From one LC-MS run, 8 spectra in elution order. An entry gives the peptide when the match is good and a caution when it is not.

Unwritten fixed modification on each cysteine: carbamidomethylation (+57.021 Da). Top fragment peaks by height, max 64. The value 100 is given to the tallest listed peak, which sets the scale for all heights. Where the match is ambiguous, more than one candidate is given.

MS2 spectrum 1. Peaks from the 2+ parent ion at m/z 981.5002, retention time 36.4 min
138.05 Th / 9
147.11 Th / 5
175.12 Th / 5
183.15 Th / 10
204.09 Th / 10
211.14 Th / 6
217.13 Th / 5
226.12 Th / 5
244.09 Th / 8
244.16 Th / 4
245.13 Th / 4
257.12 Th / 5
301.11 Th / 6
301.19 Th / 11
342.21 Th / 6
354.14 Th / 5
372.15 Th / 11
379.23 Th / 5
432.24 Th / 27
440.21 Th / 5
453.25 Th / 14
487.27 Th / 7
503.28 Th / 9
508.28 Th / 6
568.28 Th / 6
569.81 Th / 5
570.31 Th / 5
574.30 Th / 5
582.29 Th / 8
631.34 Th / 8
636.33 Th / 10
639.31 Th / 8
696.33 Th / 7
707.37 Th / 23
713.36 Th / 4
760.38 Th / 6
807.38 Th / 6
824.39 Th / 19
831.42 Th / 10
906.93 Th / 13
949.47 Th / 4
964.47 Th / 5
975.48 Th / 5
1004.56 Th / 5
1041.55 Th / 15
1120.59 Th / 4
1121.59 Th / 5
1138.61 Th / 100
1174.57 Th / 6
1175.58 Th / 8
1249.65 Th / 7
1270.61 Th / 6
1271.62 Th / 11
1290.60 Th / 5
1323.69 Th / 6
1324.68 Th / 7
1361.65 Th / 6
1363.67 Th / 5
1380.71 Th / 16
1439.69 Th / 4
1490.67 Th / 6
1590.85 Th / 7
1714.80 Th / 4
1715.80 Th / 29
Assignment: AGQDPLGGQPPLAEQAPSTK 0.99
PTMs: none
Cleavages seen: 13 of 19
Observed mass: 1960.986 Da
Order not shown by the fragments: A1-Q3, P5-L6, P11-L12, P17-T19
Marked peaks:
138.05 Th / 9 unknown
147.11 Th / 5 y1
175.12 Th / 5 unknown
183.15 Th / 10 int(PL-28)
204.09 Th / 10 unknown
211.14 Th / 6 int(PL)
217.13 Th / 5 unknown
226.12 Th / 5 int(QP)
244.09 Th / 8 int(QD)
244.16 Th / 4 unknown
245.13 Th / 4 unknown
257.12 Th / 5 b3
301.11 Th / 6 int(GQD)
301.19 Th / 11 unknown
342.21 Th / 6 unknown
354.14 Th / 5 b4-18
372.15 Th / 11 b4
379.23 Th / 5 int(PPLA)
432.24 Th / 27 y4
440.21 Th / 5 unknown
453.25 Th / 14 int(PLGGQ)
487.27 Th / 7 unknown
503.28 Th / 9 y5
508.28 Th / 6 int(PPLAE)
568.28 Th / 6 unknown
569.81 Th / 5 y11^2+
570.31 Th / 5 y11^2+ isotope
574.30 Th / 5 unknown
582.29 Th / 8 b6
631.34 Th / 8 y6
636.33 Th / 10 int(PPLAEQ)
639.31 Th / 8 b7
696.33 Th / 7 b8
707.37 Th / 23 unknown
713.36 Th / 4 unknown
760.38 Th / 6 y7
807.38 Th / 6 unknown
824.39 Th / 19 b9
831.42 Th / 10 y8
906.93 Th / 13 unknown
949.47 Th / 4 unknown
964.47 Th / 5 unknown
975.48 Th / 5 unknown
1004.56 Th / 5 unknown
1041.55 Th / 15 y10
1120.59 Th / 4 y11-18
1121.59 Th / 5 y11-17
1138.61 Th / 100 y11
1174.57 Th / 6 unknown
1175.58 Th / 8 unknown
1249.65 Th / 7 y12-17
1270.61 Th / 6 unknown
1271.62 Th / 11 unknown
1290.60 Th / 5 unknown
1323.69 Th / 6 y13
1324.68 Th / 7 unknown
1361.65 Th / 6 unknown
1363.67 Th / 5 y14-17
1380.71 Th / 16 y14
1439.69 Th / 4 unknown
1490.67 Th / 6 unknown
1590.85 Th / 7 y16
1714.80 Th / 4 unknown
1715.80 Th / 29 unknown

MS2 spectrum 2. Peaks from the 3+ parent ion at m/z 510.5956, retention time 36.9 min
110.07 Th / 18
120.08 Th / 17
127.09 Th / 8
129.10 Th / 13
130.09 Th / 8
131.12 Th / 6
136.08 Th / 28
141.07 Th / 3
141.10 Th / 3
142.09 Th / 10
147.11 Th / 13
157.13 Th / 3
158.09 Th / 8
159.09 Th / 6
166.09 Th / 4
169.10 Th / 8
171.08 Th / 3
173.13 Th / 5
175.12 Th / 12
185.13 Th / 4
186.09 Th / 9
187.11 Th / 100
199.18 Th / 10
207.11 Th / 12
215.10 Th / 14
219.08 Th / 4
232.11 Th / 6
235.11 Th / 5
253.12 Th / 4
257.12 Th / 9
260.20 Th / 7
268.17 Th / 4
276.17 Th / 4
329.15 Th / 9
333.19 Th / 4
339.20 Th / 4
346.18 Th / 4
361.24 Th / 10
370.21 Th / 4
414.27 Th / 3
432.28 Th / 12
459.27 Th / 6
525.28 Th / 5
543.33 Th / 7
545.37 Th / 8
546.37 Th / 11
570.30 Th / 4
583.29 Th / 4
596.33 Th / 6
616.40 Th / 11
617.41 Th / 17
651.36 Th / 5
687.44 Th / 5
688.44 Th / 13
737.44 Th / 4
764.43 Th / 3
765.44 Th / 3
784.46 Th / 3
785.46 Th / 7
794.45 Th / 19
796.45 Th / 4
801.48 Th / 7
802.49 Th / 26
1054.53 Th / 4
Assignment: AYLQEESLHLGNR 0.99
PTMs: none
Cleavages seen: 7 of 12
Observed mass: 1528.765 Da
Order not shown by the fragments: A1-Y2, L3-Q4, S7-L8, G11-N12
Marked peaks:
110.07 Th / 18 imm H
120.08 Th / 17 unknown
127.09 Th / 8 unknown
129.10 Th / 13 unknown
130.09 Th / 8 unknown
131.12 Th / 6 unknown
136.08 Th / 28 imm Y
141.07 Th / 3 unknown
141.10 Th / 3 unknown
142.09 Th / 10 unknown
147.11 Th / 13 unknown
157.13 Th / 3 unknown
158.09 Th / 8 y1-17
159.09 Th / 6 unknown
166.09 Th / 4 unknown
169.10 Th / 8 unknown
171.08 Th / 3 unknown
173.13 Th / 5 unknown
175.12 Th / 12 y1
185.13 Th / 4 unknown
186.09 Th / 9 unknown
187.11 Th / 100 unknown
199.18 Th / 10 unknown
207.11 Th / 12 a2
215.10 Th / 14 unknown
219.08 Th / 4 unknown
232.11 Th / 6 unknown
235.11 Th / 5 b2
253.12 Th / 4 unknown
257.12 Th / 9 unknown
260.20 Th / 7 unknown
268.17 Th / 4 unknown
276.17 Th / 4 unknown
329.15 Th / 9 unknown
333.19 Th / 4 unknown
339.20 Th / 4 unknown
346.18 Th / 4 y3
361.24 Th / 10 unknown
370.21 Th / 4 unknown
414.27 Th / 3 unknown
432.28 Th / 12 unknown
459.27 Th / 6 y4
525.28 Th / 5 unknown
543.33 Th / 7 unknown
545.37 Th / 8 unknown
546.37 Th / 11 unknown
570.30 Th / 4 unknown
583.29 Th / 4 y10-17^2+
596.33 Th / 6 y5
616.40 Th / 11 unknown
617.41 Th / 17 unknown
651.36 Th / 5 unknown
687.44 Th / 5 unknown
688.44 Th / 13 unknown
737.44 Th / 4 unknown
764.43 Th / 3 unknown
765.44 Th / 3 unknown
784.46 Th / 3 unknown
785.46 Th / 7 unknown
794.45 Th / 19 unknown
796.45 Th / 4 y7
801.48 Th / 7 unknown
802.49 Th / 26 unknown
1054.53 Th / 4 y9

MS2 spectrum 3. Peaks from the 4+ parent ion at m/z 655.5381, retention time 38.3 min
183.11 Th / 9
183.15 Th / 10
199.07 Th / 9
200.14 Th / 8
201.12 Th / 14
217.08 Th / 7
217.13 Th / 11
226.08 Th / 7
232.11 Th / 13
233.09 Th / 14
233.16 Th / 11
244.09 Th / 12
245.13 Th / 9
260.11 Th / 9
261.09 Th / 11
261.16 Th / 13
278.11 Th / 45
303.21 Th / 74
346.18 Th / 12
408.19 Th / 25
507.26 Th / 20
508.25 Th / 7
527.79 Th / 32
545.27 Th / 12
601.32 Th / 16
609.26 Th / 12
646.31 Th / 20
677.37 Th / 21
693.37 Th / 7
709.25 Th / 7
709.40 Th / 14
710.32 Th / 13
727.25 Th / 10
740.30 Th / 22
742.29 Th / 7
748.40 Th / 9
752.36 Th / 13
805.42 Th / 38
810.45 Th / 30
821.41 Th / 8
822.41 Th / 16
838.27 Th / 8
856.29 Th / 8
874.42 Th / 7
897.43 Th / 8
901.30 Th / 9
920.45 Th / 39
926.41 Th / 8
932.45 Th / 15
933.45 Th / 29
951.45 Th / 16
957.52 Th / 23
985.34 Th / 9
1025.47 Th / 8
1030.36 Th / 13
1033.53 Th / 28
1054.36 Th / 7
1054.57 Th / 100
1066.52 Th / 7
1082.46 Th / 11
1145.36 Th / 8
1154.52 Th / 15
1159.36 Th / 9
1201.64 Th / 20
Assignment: SSEESHEDEECVFPFTYKDKR 0.90
PTMs: only the fixed ones
Cleavages seen: 7 of 20
Protein's organism: Ovis aries
Observed mass: 2618.123 Da
Order not shown by the fragments: S1-E9, E10-V12, Y17-D19, K20-R21
Marked peaks:
183.11 Th / 9 unknown
183.15 Th / 10 unknown
199.07 Th / 9 unknown
200.14 Th / 8 unknown
201.12 Th / 14 unknown
217.08 Th / 7 unknown
217.13 Th / 11 unknown
226.08 Th / 7 unknown
232.11 Th / 13 unknown
233.09 Th / 14 unknown
233.16 Th / 11 unknown
244.09 Th / 12 unknown
245.13 Th / 9 unknown
260.11 Th / 9 unknown
261.09 Th / 11 unknown
261.16 Th / 13 unknown
278.11 Th / 45 unknown
303.21 Th / 74 y2
346.18 Th / 12 int(PFT)
408.19 Th / 25 unknown
507.26 Th / 20 unknown
508.25 Th / 7 unknown
527.79 Th / 32 y8^2+
545.27 Th / 12 unknown
601.32 Th / 16 y9^2+
609.26 Th / 12 unknown
646.31 Th / 20 unknown
677.37 Th / 21 unknown
693.37 Th / 7 unknown
709.25 Th / 7 unknown
709.40 Th / 14 y5
710.32 Th / 13 unknown
727.25 Th / 10 unknown
740.30 Th / 22 unknown
742.29 Th / 7 unknown
748.40 Th / 9 unknown
752.36 Th / 13 int(PFTYKD)
805.42 Th / 38 unknown
810.45 Th / 30 y6
821.41 Th / 8 unknown
822.41 Th / 16 unknown
838.27 Th / 8 unknown
856.29 Th / 8 unknown
874.42 Th / 7 unknown
897.43 Th / 8 unknown
901.30 Th / 9 unknown
920.45 Th / 39 unknown
926.41 Th / 8 unknown
932.45 Th / 15 unknown
933.45 Th / 29 unknown
951.45 Th / 16 unknown
957.52 Th / 23 y7
985.34 Th / 9 unknown
1025.47 Th / 8 unknown
1030.36 Th / 13 b9
1033.53 Th / 28 unknown
1054.36 Th / 7 unknown
1054.57 Th / 100 y8
1066.52 Th / 7 unknown
1082.46 Th / 11 unknown
1145.36 Th / 8 unknown
1154.52 Th / 15 unknown
1159.36 Th / 9 unknown
1201.64 Th / 20 y9

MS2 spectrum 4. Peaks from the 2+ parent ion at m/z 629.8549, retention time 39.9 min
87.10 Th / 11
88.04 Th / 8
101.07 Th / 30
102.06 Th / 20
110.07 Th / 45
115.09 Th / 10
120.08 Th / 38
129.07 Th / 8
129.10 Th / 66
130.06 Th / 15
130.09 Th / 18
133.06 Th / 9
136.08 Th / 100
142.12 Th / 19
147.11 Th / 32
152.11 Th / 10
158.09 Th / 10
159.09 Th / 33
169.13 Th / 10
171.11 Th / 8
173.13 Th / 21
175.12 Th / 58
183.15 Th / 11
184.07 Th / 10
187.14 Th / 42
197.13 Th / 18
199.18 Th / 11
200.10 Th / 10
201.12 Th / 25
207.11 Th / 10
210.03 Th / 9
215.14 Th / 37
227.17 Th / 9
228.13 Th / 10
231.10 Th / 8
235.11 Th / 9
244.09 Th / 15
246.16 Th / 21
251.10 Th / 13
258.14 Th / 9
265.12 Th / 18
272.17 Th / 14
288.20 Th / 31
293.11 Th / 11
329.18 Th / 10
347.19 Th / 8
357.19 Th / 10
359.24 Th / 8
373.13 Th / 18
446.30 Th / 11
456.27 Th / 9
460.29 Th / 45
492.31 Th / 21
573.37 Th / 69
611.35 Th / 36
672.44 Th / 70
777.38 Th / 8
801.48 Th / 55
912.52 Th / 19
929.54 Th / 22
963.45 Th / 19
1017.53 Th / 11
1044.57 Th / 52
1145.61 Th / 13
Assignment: LTDQEVITIAR 0.99
PTMs: none
Cleavages seen: 10 of 10
Observed mass: 1257.695 Da
Order not shown by the fragments: none
Marked peaks:
87.10 Th / 11 unknown
88.04 Th / 8 imm D
101.07 Th / 30 imm Q
102.06 Th / 20 imm E
110.07 Th / 45 unknown
115.09 Th / 10 unknown
120.08 Th / 38 unknown
129.07 Th / 8 unknown
129.10 Th / 66 unknown
130.06 Th / 15 unknown
130.09 Th / 18 unknown
133.06 Th / 9 unknown
136.08 Th / 100 unknown
142.12 Th / 19 unknown
147.11 Th / 32 unknown
152.11 Th / 10 unknown
158.09 Th / 10 y1-17
159.09 Th / 33 unknown
169.13 Th / 10 unknown
171.11 Th / 8 unknown
173.13 Th / 21 unknown
175.12 Th / 58 y1
183.15 Th / 11 unknown
184.07 Th / 10 unknown
187.14 Th / 42 a2
197.13 Th / 18 b2-18
199.18 Th / 11 unknown
200.10 Th / 10 unknown
201.12 Th / 25 unknown
207.11 Th / 10 unknown
210.03 Th / 9 unknown
215.14 Th / 37 b2
227.17 Th / 9 unknown
228.13 Th / 10 unknown
231.10 Th / 8 unknown
235.11 Th / 9 unknown
244.09 Th / 15 unknown
246.16 Th / 21 y2
251.10 Th / 13 unknown
258.14 Th / 9 unknown
265.12 Th / 18 unknown
272.17 Th / 14 unknown
288.20 Th / 31 unknown
293.11 Th / 11 unknown
329.18 Th / 10 unknown
347.19 Th / 8 unknown
357.19 Th / 10 unknown
359.24 Th / 8 y3
373.13 Th / 18 int(DQE)
446.30 Th / 11 unknown
456.27 Th / 9 y8-18^2+
460.29 Th / 45 y4
492.31 Th / 21 unknown
573.37 Th / 69 y5
611.35 Th / 36 unknown
672.44 Th / 70 y6
777.38 Th / 8 unknown
801.48 Th / 55 y7
912.52 Th / 19 y8-17
929.54 Th / 22 y8
963.45 Th / 19 unknown
1017.53 Th / 11 unknown
1044.57 Th / 52 y9
1145.61 Th / 13 y10

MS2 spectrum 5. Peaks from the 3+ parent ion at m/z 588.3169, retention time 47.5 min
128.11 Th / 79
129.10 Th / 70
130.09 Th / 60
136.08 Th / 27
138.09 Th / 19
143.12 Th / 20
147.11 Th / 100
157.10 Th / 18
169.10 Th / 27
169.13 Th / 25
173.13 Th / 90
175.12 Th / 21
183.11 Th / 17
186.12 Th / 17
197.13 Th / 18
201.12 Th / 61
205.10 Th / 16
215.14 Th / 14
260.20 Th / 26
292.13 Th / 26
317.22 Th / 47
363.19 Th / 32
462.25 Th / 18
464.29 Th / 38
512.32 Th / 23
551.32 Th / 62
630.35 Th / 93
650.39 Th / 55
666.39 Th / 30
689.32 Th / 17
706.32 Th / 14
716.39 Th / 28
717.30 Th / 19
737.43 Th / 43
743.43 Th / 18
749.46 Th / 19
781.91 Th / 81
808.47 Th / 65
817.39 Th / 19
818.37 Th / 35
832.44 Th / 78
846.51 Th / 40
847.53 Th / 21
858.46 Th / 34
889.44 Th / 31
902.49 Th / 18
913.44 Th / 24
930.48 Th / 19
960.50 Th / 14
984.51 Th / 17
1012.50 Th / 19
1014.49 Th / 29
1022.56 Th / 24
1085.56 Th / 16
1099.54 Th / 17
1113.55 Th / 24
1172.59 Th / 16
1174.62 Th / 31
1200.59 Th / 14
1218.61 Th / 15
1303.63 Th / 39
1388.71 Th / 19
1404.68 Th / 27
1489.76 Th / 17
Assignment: VTMTRPCAPVVSFGIK 0.99
PTMs: only the fixed ones
Cleavages seen: 12 of 15
Observed mass: 1761.929 Da
Order not shown by the fragments: T4-R5, P6-A8
Marked peaks:
128.11 Th / 79 unknown
129.10 Th / 70 y1-18
130.09 Th / 60 y1-17
136.08 Th / 27 unknown
138.09 Th / 19 unknown
143.12 Th / 20 unknown
147.11 Th / 100 y1
157.10 Th / 18 unknown
169.10 Th / 27 int(AP)
169.13 Th / 25 int(PV-28)
173.13 Th / 90 a2
175.12 Th / 21 unknown
183.11 Th / 17 b2-18
186.12 Th / 17 unknown
197.13 Th / 18 int(PV)
201.12 Th / 61 b2
205.10 Th / 16 unknown
215.14 Th / 14 unknown
260.20 Th / 26 y2
292.13 Th / 26 int(SFG)
317.22 Th / 47 y3
363.19 Th / 32 unknown
462.25 Th / 18 unknown
464.29 Th / 38 y4
512.32 Th / 23 unknown
551.32 Th / 62 y5
630.35 Th / 93 unknown
650.39 Th / 55 y6
666.39 Th / 30 unknown
689.32 Th / 17 unknown
706.32 Th / 14 unknown
716.39 Th / 28 y13^2+
717.30 Th / 19 unknown
737.43 Th / 43 unknown
743.43 Th / 18 unknown
749.46 Th / 19 y7
781.91 Th / 81 y14^2+
808.47 Th / 65 unknown
817.39 Th / 19 unknown
818.37 Th / 35 unknown
832.44 Th / 78 y15^2+
846.51 Th / 40 y8
847.53 Th / 21 unknown
858.46 Th / 34 unknown
889.44 Th / 31 unknown
902.49 Th / 18 unknown
913.44 Th / 24 unknown
930.48 Th / 19 unknown
960.50 Th / 14 unknown
984.51 Th / 17 unknown
1012.50 Th / 19 unknown
1014.49 Th / 29 b9
1022.56 Th / 24 unknown
1085.56 Th / 16 a10
1099.54 Th / 17 unknown
1113.55 Th / 24 b10
1172.59 Th / 16 unknown
1174.62 Th / 31 y11
1200.59 Th / 14 unknown
1218.61 Th / 15 unknown
1303.63 Th / 39 unknown
1388.71 Th / 19 unknown
1404.68 Th / 27 unknown
1489.76 Th / 17 unknown
Likely also present: KGVNLPGAAVDLPAVSEK (3+, m/z 589.00): 186.12 [b2], 363.19 [y3], 462.25 [y4], 512.32 [b5], 630.35 [y6], 666.39 [b7], 737.43 [b8], 743.43 [y7], 808.47 [b9], 858.46 [y8], 1022.56 [b11]

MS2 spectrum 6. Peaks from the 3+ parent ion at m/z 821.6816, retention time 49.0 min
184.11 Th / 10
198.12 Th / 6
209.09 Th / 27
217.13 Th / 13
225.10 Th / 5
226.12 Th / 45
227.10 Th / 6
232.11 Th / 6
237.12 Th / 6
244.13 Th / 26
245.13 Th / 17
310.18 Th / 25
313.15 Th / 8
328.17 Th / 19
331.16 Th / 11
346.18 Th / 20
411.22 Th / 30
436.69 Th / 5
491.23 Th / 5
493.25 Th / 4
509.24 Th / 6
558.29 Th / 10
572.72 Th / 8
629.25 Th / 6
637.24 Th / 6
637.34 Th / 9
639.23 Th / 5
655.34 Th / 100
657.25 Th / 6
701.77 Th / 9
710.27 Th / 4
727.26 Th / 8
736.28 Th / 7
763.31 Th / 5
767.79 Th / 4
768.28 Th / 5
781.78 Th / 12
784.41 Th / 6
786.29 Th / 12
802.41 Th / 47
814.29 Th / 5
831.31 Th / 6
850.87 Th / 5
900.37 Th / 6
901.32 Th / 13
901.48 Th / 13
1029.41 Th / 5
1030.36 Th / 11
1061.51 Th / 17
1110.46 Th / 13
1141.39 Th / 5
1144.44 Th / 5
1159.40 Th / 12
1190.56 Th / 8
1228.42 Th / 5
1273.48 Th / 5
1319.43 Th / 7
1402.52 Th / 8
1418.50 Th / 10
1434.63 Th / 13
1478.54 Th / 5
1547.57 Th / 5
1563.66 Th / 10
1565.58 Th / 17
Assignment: DKSSEESHEDEECVFPFTYK 0.99
PTMs: only the fixed ones
Cleavages seen: 14 of 19
Protein's organism: Ovis aries
Observed mass: 2462.023 Da
Order not shown by the fragments: D1-K2, S4-S7, Y19-K20
Marked peaks:
184.11 Th / 10 unknown
198.12 Th / 6 unknown
209.09 Th / 27 unknown
217.13 Th / 13 int(FP-28)
225.10 Th / 5 int(SH)
226.12 Th / 45 b2-18
227.10 Th / 6 b2-17
232.11 Th / 6 unknown
237.12 Th / 6 unknown
244.13 Th / 26 b2
245.13 Th / 17 int(FP)
310.18 Th / 25 y2
313.15 Th / 8 b3-18
328.17 Th / 19 int(PFT-18)
331.16 Th / 11 b3
346.18 Th / 20 int(PFT)
411.22 Th / 30 y3
436.69 Th / 5 unknown
491.23 Th / 5 unknown
493.25 Th / 4 int(FPFT)
509.24 Th / 6 int(PFTY)
558.29 Th / 10 y4
572.72 Th / 8 b10^2+
629.25 Th / 6 unknown
637.24 Th / 6 b11^2+
637.34 Th / 9 y5-18
639.23 Th / 5 unknown
655.34 Th / 100 y5
657.25 Th / 6 unknown
701.77 Th / 9 b12^2+
710.27 Th / 4 unknown
727.26 Th / 8 unknown
736.28 Th / 7 unknown
763.31 Th / 5 b7
767.79 Th / 4 unknown
768.28 Th / 5 unknown
781.78 Th / 12 b13^2+
784.41 Th / 6 y6-18
786.29 Th / 12 unknown
802.41 Th / 47 y6
814.29 Th / 5 unknown
831.31 Th / 6 b14^2+
850.87 Th / 5 y13^2+
900.37 Th / 6 b8
901.32 Th / 13 unknown
901.48 Th / 13 y7
1029.41 Th / 5 b9
1030.36 Th / 11 unknown
1061.51 Th / 17 y8
1110.46 Th / 13 y18^2+
1141.39 Th / 5 unknown
1144.44 Th / 5 b10
1159.40 Th / 12 unknown
1190.56 Th / 8 y9
1228.42 Th / 5 unknown
1273.48 Th / 5 b11
1319.43 Th / 7 unknown
1402.52 Th / 8 b12
1418.50 Th / 10 unknown
1434.63 Th / 13 y11
1478.54 Th / 5 unknown
1547.57 Th / 5 unknown
1563.66 Th / 10 y12
1565.58 Th / 17 unknown

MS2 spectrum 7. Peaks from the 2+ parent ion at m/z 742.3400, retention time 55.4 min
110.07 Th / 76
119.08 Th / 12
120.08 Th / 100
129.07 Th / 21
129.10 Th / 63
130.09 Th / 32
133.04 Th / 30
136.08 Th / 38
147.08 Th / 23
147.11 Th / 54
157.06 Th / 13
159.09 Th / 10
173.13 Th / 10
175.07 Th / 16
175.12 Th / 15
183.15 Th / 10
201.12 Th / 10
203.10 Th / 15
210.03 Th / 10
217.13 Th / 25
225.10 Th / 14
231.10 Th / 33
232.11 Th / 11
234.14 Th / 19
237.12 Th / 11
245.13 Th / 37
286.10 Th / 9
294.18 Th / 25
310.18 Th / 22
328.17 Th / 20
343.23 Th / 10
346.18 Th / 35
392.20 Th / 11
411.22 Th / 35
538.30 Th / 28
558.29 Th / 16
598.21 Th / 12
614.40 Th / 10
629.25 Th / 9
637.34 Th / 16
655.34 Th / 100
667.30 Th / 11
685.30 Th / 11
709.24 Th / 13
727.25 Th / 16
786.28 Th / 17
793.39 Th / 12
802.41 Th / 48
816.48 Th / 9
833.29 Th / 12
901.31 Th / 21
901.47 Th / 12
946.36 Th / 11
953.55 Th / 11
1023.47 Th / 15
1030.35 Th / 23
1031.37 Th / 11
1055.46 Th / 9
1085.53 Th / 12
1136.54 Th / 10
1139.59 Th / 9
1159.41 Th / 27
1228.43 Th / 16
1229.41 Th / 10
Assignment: TCHSTMDLPFFK 0.90
PTMs: only the fixed ones
Cleavages seen: 5 of 11
Observed mass: 1482.665 Da
Order not shown by the fragments: T1-H3, S4-D7, P9-F10
Marked peaks:
110.07 Th / 76 imm H
119.08 Th / 12 unknown
120.08 Th / 100 imm F
129.07 Th / 21 unknown
129.10 Th / 63 y1-18
130.09 Th / 32 y1-17
133.04 Th / 30 imm C(cam)
136.08 Th / 38 unknown
147.08 Th / 23 unknown
147.11 Th / 54 y1
157.06 Th / 13 unknown
159.09 Th / 10 unknown
173.13 Th / 10 unknown
175.07 Th / 16 unknown
175.12 Th / 15 unknown
183.15 Th / 10 unknown
201.12 Th / 10 unknown
203.10 Th / 15 unknown
210.03 Th / 10 unknown
217.13 Th / 25 unknown
225.10 Th / 14 unknown
231.10 Th / 33 unknown
232.11 Th / 11 unknown
234.14 Th / 19 unknown
237.12 Th / 11 unknown
245.13 Th / 37 unknown
286.10 Th / 9 unknown
294.18 Th / 25 y2
310.18 Th / 22 unknown
328.17 Th / 20 unknown
343.23 Th / 10 unknown
346.18 Th / 35 unknown
392.20 Th / 11 int(PFF)
411.22 Th / 35 unknown
538.30 Th / 28 y4
558.29 Th / 16 unknown
598.21 Th / 12 unknown
614.40 Th / 10 unknown
629.25 Th / 9 unknown
637.34 Th / 16 unknown
655.34 Th / 100 unknown
667.30 Th / 11 unknown
685.30 Th / 11 unknown
709.24 Th / 13 unknown
727.25 Th / 16 unknown
786.28 Th / 17 unknown
793.39 Th / 12 unknown
802.41 Th / 48 unknown
816.48 Th / 9 unknown
833.29 Th / 12 b7
901.31 Th / 21 unknown
901.47 Th / 12 unknown
946.36 Th / 11 b8
953.55 Th / 11 unknown
1023.47 Th / 15 unknown
1030.35 Th / 23 unknown
1031.37 Th / 11 unknown
1055.46 Th / 9 unknown
1085.53 Th / 12 y9
1136.54 Th / 10 unknown
1139.59 Th / 9 unknown
1159.41 Th / 27 unknown
1228.43 Th / 16 unknown
1229.41 Th / 10 unknown

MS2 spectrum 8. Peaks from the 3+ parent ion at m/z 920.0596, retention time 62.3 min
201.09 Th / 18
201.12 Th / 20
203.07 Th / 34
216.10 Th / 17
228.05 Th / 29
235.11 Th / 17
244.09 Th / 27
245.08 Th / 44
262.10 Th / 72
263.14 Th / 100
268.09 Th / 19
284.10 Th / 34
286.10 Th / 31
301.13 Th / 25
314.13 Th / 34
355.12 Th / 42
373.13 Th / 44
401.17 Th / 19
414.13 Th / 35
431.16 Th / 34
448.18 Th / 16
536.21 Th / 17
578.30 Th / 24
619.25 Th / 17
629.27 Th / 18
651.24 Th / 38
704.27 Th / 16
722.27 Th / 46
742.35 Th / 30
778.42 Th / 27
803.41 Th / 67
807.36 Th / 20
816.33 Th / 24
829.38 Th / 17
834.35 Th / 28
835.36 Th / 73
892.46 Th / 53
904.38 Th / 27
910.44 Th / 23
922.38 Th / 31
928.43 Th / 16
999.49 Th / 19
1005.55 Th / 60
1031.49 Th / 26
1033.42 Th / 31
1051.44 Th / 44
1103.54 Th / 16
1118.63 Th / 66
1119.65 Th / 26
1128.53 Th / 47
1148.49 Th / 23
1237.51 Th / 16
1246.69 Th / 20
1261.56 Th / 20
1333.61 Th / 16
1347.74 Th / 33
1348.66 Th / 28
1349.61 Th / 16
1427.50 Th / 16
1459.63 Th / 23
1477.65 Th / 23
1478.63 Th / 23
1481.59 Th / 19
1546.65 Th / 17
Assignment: DSTSLDQSPTDIPGHEDDALSEWNE 0.60; or something unlisted 0.40
Observed mass: 2757.157 Da
Marked peaks:
201.09 Th / 18 unknown
201.12 Th / 20 unknown
203.07 Th / 34 b2
216.10 Th / 17 unknown
228.05 Th / 29 unknown
235.11 Th / 17 unknown
244.09 Th / 27 y2-18
245.08 Th / 44 y2-17
262.10 Th / 72 y2
263.14 Th / 100 unknown
268.09 Th / 19 unknown
284.10 Th / 34 unknown
286.10 Th / 31 b3-18
301.13 Th / 25 unknown
314.13 Th / 34 unknown
355.12 Th / 42 unknown
373.13 Th / 44 b4-18
401.17 Th / 19 unknown
414.13 Th / 35 unknown
431.16 Th / 34 y3-17
448.18 Th / 16 y3
536.21 Th / 17 unknown
578.30 Th / 24 unknown
619.25 Th / 17 b6
629.27 Th / 18 unknown
651.24 Th / 38 unknown
704.27 Th / 16 unknown
722.27 Th / 46 unknown
742.35 Th / 30 unknown
778.42 Th / 27 unknown
803.41 Th / 67 unknown
807.36 Th / 20 unknown
816.33 Th / 24 b8-18
829.38 Th / 17 unknown
834.35 Th / 28 b8
835.36 Th / 73 unknown
892.46 Th / 53 unknown
904.38 Th / 27 unknown
910.44 Th / 23 unknown
922.38 Th / 31 unknown
928.43 Th / 16 unknown
999.49 Th / 19 unknown
1005.55 Th / 60 unknown
1031.49 Th / 26 unknown
1033.42 Th / 31 unknown
1051.44 Th / 44 unknown
1103.54 Th / 16 unknown
1118.63 Th / 66 unknown
1119.65 Th / 26 unknown
1128.53 Th / 47 unknown
1148.49 Th / 23 unknown
1237.51 Th / 16 unknown
1246.69 Th / 20 unknown
1261.56 Th / 20 unknown
1333.61 Th / 16 unknown
1347.74 Th / 33 unknown
1348.66 Th / 28 unknown
1349.61 Th / 16 unknown
1427.50 Th / 16 unknown
1459.63 Th / 23 unknown
1477.65 Th / 23 unknown
1478.63 Th / 23 unknown
1481.59 Th / 19 y13-17
1546.65 Th / 17 unknown
Likely also present: GTGEM[+15.9949]TQLLNSLCTAVK (2+, m/z 919.95): 216.10 [b3], 578.30 [y5], 778.42 [y7], 892.46 [y8], 1118.63 [y10], 1246.69 [y11], 1347.74 [y12]

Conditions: Material from Ovis aries was analysed. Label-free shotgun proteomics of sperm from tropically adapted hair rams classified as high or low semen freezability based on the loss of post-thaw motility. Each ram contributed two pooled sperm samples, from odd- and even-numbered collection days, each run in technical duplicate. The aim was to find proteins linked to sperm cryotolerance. Sample conditions: strain: hair sheep. Peptides were produced with trypsin as the protease. Instrument of acquisition: Q Exactive Plus.